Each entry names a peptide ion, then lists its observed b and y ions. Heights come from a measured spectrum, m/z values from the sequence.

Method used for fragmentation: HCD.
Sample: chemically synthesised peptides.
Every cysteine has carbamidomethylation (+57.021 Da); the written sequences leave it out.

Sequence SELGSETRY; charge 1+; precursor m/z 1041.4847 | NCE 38
- '217.082': 100.0 <b2>
- '330.166': 17.6 <b3>
- '338.182': 15.7 <y2>
- '387.187': 24.0 <b4>
- '439.230': 76.6 <y3>
- '474.219': 14.1 <b5>
- '568.273': 8.8 <y4>
- '603.262': 5.8 <b6>
- '655.305': 5.7 <y5>
- '825.410': 53.8 <y7>
- '860.411': 33.8 <b8>

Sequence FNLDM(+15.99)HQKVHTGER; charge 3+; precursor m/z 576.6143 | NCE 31
- '175.119': 20.2 <y1>
- '262.119': 100.0 <b2>
- '300.148': 23.4 <y5²⁺>
- '349.683': 5.7 <y6²⁺>
- '361.183': 14.1 <y3>
- '375.203': 7.8 <b3>
- '413.730': 8.7 <y7²⁺>
- '462.231': 42.6 <y4>
- '477.759': 7.0 <y8²⁺>
- '515.742': 6.2 <b8²⁺>
- '546.289': 40.7 <y9²⁺>
- '565.277': 21.9 <b9²⁺>
- '599.290': 71.1 <y5>
- '619.807': 49.6 <y10²⁺>
- '633.806': 6.7 <b10²⁺>
- '677.320': 74.6 <y11²⁺>
- '684.330': 1.9 <b11²⁺>
- '698.358': 34.4 <y6>
- '733.862': 94.8 <y12²⁺>
- '777.362': 2.3 <b13²⁺>
- '790.884': 56.9 <y13²⁺>
- '826.453': 19.7 <y7>
- '902.383': 3.1 <b7>
- '954.512': 12.3 <y8>
- '1030.477': 1.7 <b8>
- '1091.570': 4.4 <y9>

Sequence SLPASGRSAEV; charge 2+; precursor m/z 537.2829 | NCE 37
- '118.086': 5.6 <y1>
- '201.123': 8.0 <b2>
- '247.129': 1.0 <y2>
- '298.176': 0.6 <b3>
- '437.225': 27.3 <y9²⁺>
- '561.299': 1.9 <y5>
- '618.321': 10.6 <y6>
- '705.353': 92.4 <y7>
- '776.390': 100.0 <y8>
- '873.442': 67.0 <y9>

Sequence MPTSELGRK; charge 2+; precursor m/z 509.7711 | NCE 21
- '147.113': 11.2 <y1>
- '229.101': 5.6 <b2>
- '330.148': 12.4 <b3>
- '360.235': 5.9 <y3>
- '395.725': 24.2 <y7²⁺>
- '436.718': 3.6 <b8²⁺>
- '444.251': 100.0 <y8²⁺>
- '473.319': 4.9 <y4>
- '546.223': 5.2 <b5>
- '602.362': 3.6 <y5>
- '689.394': 16.3 <y6>
- '790.442': 39.9 <y7>
- '872.429': 4.9 <b8>
- '887.495': 30.7 <y8>

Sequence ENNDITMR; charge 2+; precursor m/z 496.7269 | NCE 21
- '175.119': 17.5 <y1>
- '244.093': 8.6 <b2>
- '306.159': 23.5 <y2>
- '375.184': 5.9 <y6²⁺>
- '407.207': 100.0 <y3>
- '432.206': 5.5 <y7²⁺>
- '473.163': 2.6 <b4>
- '520.291': 28.7 <y4>
- '586.247': 1.4 <b5>
- '635.318': 15.6 <y5>
- '749.361': 21.2 <y6>
- '863.404': 1.6 <y7>

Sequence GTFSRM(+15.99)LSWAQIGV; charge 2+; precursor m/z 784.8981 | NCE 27
- '118.086': 4.5 <y1>
- '159.076': 3.1 <b2>
- '175.108': 18.2 <y2>
- '288.192': 51.0 <y3>
- '416.250': 20.1 <y4>
- '448.718': 3.5 <b8²⁺>
- '487.287': 11.4 <y5>
- '541.758': 24.1 <b9²⁺>
- '549.278': 6.5 <b5>
- '577.277': 51.9 <b10²⁺>
- '641.306': 92.4 <b11²⁺>
- '673.367': 3.3 <y6>
- '696.313': 7.3 <b6>
- '697.848': 50.0 <b12²⁺>
- '726.359': 10.4 <b13²⁺>
- '760.399': 3.3 <y7>
- '809.397': 35.9 <b7>
- '896.429': 45.3 <b8>
- '1082.509': 54.0 <b9>
- '1153.546': 62.3 <b10>
- '1263.651': 2.6 <y11>
- '1281.604': 100.0 <b11>
- '1394.688': 3.1 <b12>

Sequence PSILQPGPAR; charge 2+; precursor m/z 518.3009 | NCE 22
- '175.119': 2.0 <y1>
- '185.092': 14.9 <b2>
- '298.176': 22.3 <b3>
- '313.174': 0.7 <y6²⁺>
- '343.209': 2.0 <y3>
- '400.230': 3.8 <y4>
- '411.260': 18.9 <b4>
- '426.259': 2.5 <y8²⁺>
- '469.775': 1.2 <y9²⁺>
- '497.283': 100.0 <y5>
- '539.319': 42.3 <b5>
- '625.342': 31.9 <y6>
- '636.372': 1.8 <b6>
- '693.393': 0.6 <b7>
- '738.426': 31.6 <y7>
- '851.510': 16.5 <y8>
- '861.483': 1.7 <b9>
- '938.542': 14.3 <y9>

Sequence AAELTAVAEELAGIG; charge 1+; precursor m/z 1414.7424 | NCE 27
- '143.081': 0.6 <b2>
- '189.123': 0.6 <y2>
- '272.124': 2.6 <b3>
- '317.182': 0.9 <y4>
- '385.208': 4.3 <b4>
- '430.266': 1.1 <y5>
- '486.256': 11.8 <b5>
- '557.293': 35.6 <b6>
- '656.361': 78.8 <b7>
- '727.398': 46.6 <b8>
- '759.388': 1.4 <y8>
- '856.441': 50.3 <b9>
- '985.484': 100.0 <b10>
- '1098.568': 61.3 <b11>
- '1169.605': 38.8 <b12>
- '1226.626': 54.2 <b13>
- '1339.710': 8.5 <b14>